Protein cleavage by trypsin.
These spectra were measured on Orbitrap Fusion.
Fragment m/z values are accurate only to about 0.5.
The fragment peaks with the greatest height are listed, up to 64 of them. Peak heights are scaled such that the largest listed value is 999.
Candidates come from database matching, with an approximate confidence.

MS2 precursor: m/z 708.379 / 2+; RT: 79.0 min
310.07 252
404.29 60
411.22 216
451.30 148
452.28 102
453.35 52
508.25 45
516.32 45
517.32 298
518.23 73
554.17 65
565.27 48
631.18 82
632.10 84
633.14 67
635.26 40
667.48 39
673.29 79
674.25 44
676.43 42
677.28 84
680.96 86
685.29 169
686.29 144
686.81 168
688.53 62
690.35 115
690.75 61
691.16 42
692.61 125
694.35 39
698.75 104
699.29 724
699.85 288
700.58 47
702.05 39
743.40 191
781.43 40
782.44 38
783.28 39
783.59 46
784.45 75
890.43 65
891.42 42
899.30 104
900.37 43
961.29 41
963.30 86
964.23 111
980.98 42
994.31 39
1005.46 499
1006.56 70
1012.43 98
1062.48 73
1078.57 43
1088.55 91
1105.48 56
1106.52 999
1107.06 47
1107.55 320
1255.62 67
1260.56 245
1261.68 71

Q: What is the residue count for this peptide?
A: 10 residues.

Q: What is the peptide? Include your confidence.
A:
* [TMTpro]-VLPEFDTPGH: secure

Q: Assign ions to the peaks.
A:
310.07 y3
404.29 b1
411.22 y4
517.32 b2
518.23 b2 iso1
673.29 y6
674.25 y6 iso1
699.29 parent-18(2+)
743.40 b4
890.43 b5
891.42 b5 iso1
899.30 y8
900.37 y8 iso1
994.31 y9-18
1005.46 b6
1006.56 b6 iso1
1012.43 y9
1078.57 a7
1088.55 b7-18
1106.52 b7
1260.56 b9
1261.68 b9 iso1

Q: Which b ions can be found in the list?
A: b1, b2, b4, b5, b6, b7 and b9.

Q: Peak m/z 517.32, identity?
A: The peak at m/z 517.32 belongs to b2, i.e. the first 2 residues (VL), charge 1+.

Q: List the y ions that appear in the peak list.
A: y3, y4, y6, y8 and y9.